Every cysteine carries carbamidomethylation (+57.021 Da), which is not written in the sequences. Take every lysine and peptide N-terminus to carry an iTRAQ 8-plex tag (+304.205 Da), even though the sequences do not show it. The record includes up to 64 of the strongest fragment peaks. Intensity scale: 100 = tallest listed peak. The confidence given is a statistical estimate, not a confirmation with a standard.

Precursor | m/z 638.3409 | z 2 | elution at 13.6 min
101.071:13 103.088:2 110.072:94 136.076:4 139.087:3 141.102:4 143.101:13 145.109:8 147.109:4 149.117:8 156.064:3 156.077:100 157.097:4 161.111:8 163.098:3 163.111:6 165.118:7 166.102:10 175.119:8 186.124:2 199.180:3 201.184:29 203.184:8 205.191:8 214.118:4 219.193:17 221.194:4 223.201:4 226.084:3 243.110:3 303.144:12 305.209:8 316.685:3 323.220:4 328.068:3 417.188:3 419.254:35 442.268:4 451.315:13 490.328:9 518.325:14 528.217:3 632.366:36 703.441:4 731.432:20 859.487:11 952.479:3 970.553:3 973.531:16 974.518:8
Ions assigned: 156.08 (y1+); 110.07 (imm H); 632.37 (b3+); 419.25 (b1+); 731.43 (b4+); 973.53 (b6+); 518.33 (b2+); 101.07 (imm Q); 303.14 (y2+); 859.49 (b5+); 490.33 (a2+); 305.21 (cleaved tag); 703.44 (a4+); 214.12 (internal VN); 243.11 (internal QN); 417.19 (y3+); 528.22 (y4-NH3+); 186.12 (internal VN-CO)
Putative peptide: NVNVQNFH
Match confidence: 0.99
PTMs: only the fixed ones | Matched intensity: 65% | Specificity: one end was not made by the enzyme | Residues whose order the peaks leave open: none

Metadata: Enzyme used for proteolysis: trypsin. Data were collected on Q Exactive.